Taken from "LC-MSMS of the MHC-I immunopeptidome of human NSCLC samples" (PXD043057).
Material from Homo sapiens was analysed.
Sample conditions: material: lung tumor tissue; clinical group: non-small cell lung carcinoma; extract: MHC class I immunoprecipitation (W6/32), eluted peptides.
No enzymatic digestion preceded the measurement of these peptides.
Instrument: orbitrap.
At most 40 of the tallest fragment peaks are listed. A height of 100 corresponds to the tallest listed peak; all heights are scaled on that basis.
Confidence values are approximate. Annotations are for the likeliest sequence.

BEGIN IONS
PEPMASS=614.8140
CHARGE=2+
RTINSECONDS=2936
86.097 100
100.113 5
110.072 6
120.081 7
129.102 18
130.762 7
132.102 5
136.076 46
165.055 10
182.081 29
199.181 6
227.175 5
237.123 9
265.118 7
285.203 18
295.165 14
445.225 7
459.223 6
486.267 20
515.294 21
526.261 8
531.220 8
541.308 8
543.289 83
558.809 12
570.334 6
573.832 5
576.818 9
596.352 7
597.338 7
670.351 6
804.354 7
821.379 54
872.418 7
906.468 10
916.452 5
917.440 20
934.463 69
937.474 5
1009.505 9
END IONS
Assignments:
| m/z | ion |
|---|---|
| 182.08 | y1 |
| 295.17 | y2 |
| 265.12 | b2 |
| 821.38 | b7 |
| 934.46 | b8 |
| 804.35 | b7-NH3 |
| 916.45 | b8-H2O |
| 917.44 | b8-NH3 |
| 459.22 | b8-NH3++ |
| 237.12 | a2 |
| 906.47 | a8 |
| 199.18 | int(LI-CO) |
| 227.18 | int(LI) |
| 86.10 | Imm-L/I |
| 136.08 | Imm-Y |
Suggested sequence: YTEKNGQLIY, 90%
Monoisotopic mass: 1227.6136 Da
Matched intensity: 56%
Cleavages seen: 4 of 9
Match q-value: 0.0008
Protein match: Presenilin-2 (PSEN2, P49810)
Neutral mass: 1227.613 Da